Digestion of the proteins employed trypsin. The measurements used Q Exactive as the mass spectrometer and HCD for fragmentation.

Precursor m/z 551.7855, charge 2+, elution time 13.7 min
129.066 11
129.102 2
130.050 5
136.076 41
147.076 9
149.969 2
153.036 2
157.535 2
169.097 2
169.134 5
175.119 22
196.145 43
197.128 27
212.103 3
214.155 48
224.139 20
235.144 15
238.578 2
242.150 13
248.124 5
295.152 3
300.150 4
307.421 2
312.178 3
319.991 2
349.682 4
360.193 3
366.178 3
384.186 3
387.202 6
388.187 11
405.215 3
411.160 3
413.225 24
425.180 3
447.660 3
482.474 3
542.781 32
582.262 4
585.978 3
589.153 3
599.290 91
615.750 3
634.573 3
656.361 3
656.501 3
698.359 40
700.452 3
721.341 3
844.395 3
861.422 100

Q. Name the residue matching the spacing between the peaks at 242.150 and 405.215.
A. The residue mass of tyrosine (Y) is 163.063, which matches the gap of 163.065.

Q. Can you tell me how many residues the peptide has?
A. It has 9 residues.

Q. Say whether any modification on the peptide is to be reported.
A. Negative.

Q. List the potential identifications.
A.
1. QIYVGETHR, 0.99

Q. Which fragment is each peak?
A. 175.119 is y1, 312.178 is y2, 413.225 is y3, 599.290 is y5, 300.150 is y5²⁺, 698.359 is y6, 349.682 is y6²⁺, 861.422 is y7, 242.150 is b2, 405.215 is b3, 295.152 is y2-NH3, 582.262 is y5-NH3, 844.395 is y7-NH3, 224.139 is b2-H2O, 387.202 is b3-H2O, 388.187 is b3-NH3, 214.155 is a2, 542.781 is prec-H2O²⁺, 425.180 is internal GETH, 136.076 is immonium Y